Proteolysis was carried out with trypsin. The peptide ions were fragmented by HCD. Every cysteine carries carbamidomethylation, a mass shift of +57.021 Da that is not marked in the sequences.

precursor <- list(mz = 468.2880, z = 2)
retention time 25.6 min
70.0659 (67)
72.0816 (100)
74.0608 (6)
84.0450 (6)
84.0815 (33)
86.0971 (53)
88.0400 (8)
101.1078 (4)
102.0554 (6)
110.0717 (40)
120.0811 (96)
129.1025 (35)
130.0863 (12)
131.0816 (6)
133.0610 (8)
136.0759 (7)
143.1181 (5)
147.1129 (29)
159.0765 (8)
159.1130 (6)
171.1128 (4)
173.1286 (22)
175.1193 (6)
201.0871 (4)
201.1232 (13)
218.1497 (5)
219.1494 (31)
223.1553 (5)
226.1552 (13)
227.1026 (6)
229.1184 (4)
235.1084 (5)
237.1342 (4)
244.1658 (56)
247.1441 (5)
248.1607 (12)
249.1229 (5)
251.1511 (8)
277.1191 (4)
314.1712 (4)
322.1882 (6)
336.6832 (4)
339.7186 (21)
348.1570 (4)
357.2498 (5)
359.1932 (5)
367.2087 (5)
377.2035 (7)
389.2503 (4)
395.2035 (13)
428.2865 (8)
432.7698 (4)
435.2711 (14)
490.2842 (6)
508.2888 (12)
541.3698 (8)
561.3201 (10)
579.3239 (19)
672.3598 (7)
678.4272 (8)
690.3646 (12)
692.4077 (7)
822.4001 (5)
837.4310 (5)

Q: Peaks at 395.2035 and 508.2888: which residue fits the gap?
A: The gap amounts to 113.0853; the matching residue is leucine or isoleucine (L/I) at residue mass 113.0841.

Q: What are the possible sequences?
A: ASVHIALPK (99%)

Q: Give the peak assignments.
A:
* 70.0659 = Imm-P
* 72.0816 = Imm-V
* 84.0815 = Imm-K-NH3
* 86.0971 = Imm-L/I
* 101.1078 = Imm-K
* 110.0717 = Imm-H
* 129.1025 = y1-H2O
* 130.0863 = y1-NH3
* 131.0816 = a2
* 147.1129 = y1
* 159.0765 = b2
* 223.1553 = int(HI-CO)
* 226.1552 = y2-H2O
* 237.1342 = int(VH)
* 244.1658 = y2
* 251.1511 = int(HI)
* 322.1882 = int(HIA)
* 339.7186 = y6^2
* 357.2498 = y3
* 367.2087 = a4
* 389.2503 = y7^2
* 395.2035 = b4
* 428.2865 = y4
* 432.7698 = y8^2
* 435.2711 = int(HIAL)
* 508.2888 = b5
* 541.3698 = y5
* 561.3201 = b6-H2O
* 579.3239 = b6
* 678.4272 = y6
* 692.4077 = b7

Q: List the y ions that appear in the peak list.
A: y1, y2, y3, y4, y5, y6, y7 and y8.